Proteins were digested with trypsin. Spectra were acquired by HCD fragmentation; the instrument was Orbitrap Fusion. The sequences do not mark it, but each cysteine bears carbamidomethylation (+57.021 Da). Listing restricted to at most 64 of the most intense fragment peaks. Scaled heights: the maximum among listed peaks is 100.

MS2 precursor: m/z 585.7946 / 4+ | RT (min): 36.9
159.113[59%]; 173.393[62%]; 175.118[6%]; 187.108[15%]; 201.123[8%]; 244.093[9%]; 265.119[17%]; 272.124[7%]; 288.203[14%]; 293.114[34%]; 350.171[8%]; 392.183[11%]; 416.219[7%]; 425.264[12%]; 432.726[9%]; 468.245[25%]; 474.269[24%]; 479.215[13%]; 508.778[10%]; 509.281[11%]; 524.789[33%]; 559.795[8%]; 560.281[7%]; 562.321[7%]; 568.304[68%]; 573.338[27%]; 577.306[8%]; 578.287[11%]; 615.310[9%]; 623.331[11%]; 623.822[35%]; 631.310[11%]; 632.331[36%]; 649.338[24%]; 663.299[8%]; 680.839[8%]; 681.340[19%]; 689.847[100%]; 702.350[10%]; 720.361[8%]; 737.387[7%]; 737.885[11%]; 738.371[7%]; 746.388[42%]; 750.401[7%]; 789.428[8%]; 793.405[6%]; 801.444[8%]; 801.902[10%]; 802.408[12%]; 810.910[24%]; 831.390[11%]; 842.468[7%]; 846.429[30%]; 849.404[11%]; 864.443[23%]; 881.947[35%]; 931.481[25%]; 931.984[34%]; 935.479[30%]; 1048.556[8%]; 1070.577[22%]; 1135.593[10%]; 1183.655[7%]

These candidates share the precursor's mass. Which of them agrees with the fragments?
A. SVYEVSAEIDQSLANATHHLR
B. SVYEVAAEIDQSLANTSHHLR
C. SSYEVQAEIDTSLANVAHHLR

SVYEVAAEIDQSLANTSHHLR, choice B.

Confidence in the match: secure
Peak assignments: a2 159.113; y1 175.118; b2 187.108; internal-SL 201.123; internal-DQ 244.093; internal-YE-CO 265.119; internal-AAE 272.124; y2 288.203; internal-YE 293.114; b3 350.171; internal-VYE 392.183; y3 425.264; y7(2+) 432.726; y8(2+) 468.245; b4 479.215; y9(2+) 524.789; y10-NH3(2+) 559.795; y4 562.321; y10(2+) 568.304; b5 578.287; y11-H2O(2+) 623.331; y11-NH3(2+) 623.822; b6-H2O 631.310; y11(2+) 632.331; y12-H2O(2+) 680.839; y12-NH3(2+) 681.340; y12(2+) 689.847; b7-H2O 702.350; b7 720.361; y13-H2O(2+) 737.387; y13-NH3(2+) 737.885; y13(2+) 746.388; y6 750.401; y14-H2O(2+) 801.902; y14-H2O(2+) 13C 802.408; y14(2+) 810.910; b8-H2O 831.390; y15(2+) 846.429; b8 849.404; y7 864.443; y16(2+) 881.947; y17(2+) 931.481; y17(2+) 13C 931.984; y8 935.479; y9 1048.556; y10 1135.593
Probably co-isolated: AKLETLADLDIVGEIR, 3+, precursor 586.00. Ions: y4 474.269; y5 573.338; y7 801.444; b8 842.468; b10 1070.577; b11 1183.655